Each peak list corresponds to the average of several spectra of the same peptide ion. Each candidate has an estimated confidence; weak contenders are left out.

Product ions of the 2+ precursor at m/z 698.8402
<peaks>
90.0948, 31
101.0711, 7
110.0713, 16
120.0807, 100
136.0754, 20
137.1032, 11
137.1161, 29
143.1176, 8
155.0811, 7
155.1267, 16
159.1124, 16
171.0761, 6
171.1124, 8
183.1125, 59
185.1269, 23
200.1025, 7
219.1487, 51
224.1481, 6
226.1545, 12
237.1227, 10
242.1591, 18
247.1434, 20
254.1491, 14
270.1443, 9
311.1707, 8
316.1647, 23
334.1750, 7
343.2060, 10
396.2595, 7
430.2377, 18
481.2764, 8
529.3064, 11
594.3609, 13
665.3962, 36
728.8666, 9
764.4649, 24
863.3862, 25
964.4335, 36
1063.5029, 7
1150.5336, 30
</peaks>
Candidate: FVSVTYGANSGER[+10.0083] [probable, 90%]
Formula: C54[13C]6H91N13[15N]4O21
Calculated monoisotopic mass: 1395.6658 Da
Protein: 5,10-methylenetetrahydrofolate reductase (metF, P0AEZ1)
Protein positions: 55-67
Taxon: Escherichia coli
Order not shown by the fragments: F1-V2, Y6-E12
Peaks accounted for:
120.0807	immonium F
219.1487	a2
964.4335	y9
1150.5336	y11
863.3862	y8
316.1647	b3-H2O
185.1269	y1
136.0754	immonium Y
247.1434	b2
334.1750	b3
1063.5029	y10

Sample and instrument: Taxonomy: Escherichia coli. The fragmentation method was HCD.